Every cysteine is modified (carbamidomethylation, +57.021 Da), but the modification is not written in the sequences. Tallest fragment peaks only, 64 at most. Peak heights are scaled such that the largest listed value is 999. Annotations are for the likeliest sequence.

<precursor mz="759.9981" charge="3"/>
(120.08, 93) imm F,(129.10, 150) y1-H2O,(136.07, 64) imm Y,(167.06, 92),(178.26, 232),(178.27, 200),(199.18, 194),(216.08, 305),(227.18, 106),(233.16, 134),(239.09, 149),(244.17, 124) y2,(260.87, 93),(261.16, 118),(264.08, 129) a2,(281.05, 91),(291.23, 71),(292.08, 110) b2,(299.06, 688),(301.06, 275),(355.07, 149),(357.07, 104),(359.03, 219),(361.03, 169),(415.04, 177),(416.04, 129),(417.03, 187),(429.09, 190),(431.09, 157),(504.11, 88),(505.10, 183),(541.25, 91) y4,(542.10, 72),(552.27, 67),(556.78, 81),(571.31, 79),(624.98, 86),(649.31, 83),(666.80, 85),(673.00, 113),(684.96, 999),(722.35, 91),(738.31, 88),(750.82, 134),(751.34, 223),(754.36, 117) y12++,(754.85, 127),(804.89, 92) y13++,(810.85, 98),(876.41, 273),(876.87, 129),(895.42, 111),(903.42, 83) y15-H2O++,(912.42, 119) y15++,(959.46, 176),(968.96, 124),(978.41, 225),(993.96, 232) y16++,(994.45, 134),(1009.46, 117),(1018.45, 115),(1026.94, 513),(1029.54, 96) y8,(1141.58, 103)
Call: CMYTNTPDEHFILDCHPK (prob. 0.90)
Modifications: only the fixed ones
Molecular formula: C98H144N26O31S3
Monoisotopic mass: 2276.9653 Da
Error: +3.1 ppm
Share of listed intensity explained: 14%
Cleavages seen: 7 of 17
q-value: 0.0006
Protein match: Peroxisomal sarcosine oxidase (Pipox, Q9D826)
Protein positions: 319-336
Species: Mus musculus
Residues the ladder does not order: C1-M2, T4-N5, P7-H10, F11-D14, C15-H16, P17-K18

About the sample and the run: Organism: Mus musculus. Sample details: material: kidney; time: adult; extract: 80S ribosome (monosome) proteins. Proteolytic enzyme: trypsin. Recorded with HCD fragmentation (instrument: Orbitrap Fusion Lumos).